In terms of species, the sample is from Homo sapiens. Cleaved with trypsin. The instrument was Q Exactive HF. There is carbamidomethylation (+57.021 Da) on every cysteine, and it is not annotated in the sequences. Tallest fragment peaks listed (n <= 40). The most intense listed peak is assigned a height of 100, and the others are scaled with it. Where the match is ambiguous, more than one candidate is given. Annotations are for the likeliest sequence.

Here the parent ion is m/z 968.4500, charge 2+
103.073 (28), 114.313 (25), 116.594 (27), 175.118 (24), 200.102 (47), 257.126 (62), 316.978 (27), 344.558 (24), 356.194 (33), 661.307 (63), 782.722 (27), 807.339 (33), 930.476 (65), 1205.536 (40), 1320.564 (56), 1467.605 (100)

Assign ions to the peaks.
175.12 -> y1, 661.31 -> y5, 930.48 -> y8, 1205.54 -> y10, 1320.56 -> y11, 1467.61 -> y12, 200.10 -> b2, 257.13 -> b3, 356.19 -> b4

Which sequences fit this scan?
AQGVLFDCDGVLWNGER
Probability: 90%

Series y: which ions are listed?
y1, y5, y8, y10, y11 and y12.